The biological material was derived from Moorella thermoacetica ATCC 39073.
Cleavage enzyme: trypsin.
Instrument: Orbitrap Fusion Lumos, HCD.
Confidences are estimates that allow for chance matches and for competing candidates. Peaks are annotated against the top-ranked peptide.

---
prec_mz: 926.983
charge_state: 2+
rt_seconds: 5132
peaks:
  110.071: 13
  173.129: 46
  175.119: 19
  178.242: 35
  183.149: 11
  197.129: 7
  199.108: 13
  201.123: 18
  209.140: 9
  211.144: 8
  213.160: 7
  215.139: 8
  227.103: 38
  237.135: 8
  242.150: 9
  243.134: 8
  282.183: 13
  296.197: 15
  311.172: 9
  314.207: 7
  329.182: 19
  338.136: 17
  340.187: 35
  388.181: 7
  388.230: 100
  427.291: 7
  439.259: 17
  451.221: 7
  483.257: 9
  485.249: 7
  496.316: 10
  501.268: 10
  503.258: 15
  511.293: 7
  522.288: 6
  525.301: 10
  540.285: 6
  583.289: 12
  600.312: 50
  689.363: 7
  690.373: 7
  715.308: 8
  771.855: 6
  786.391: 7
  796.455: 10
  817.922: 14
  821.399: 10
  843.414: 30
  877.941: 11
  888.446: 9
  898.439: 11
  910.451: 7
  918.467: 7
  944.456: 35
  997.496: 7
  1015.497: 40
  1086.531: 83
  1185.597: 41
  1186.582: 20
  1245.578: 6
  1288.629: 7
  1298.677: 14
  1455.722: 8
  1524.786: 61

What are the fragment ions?
175.12 y1 +R, 388.23 y4 +GGV, 503.26 y5 +D, 600.31 y6 +P, 786.39 y7 +W, 843.41 y8 +G, 944.46 y9 +T, 1015.50 y10 +A, 1086.53 y11 +A, 1185.60 y12 +V, 1298.68 y13 +L, 1524.79 y15 +PE, 201.12 b2 +SI, 329.18 b3 +Q, 485.25 y5-H2O, 583.29 y6-NH3, 997.50 y10-H2O, 817.92 y16-H2O^2, 311.17 b3-H2O, 173.13 a2, 918.47 precursor-NH3^2, 199.11 int(PE-CO), 213.16 int(LV), 215.14 int(EL-CO), 227.10 int(PE), 242.15 int(IQ), 243.13 int(EL), 340.19 int(PEL), 439.26 int(PELV)

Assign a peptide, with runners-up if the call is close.
SIQPELVAATGWPDGGVR - 99%

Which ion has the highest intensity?
m/z 388.230 = y4; the last 4 residues (GGVR), charge 1+.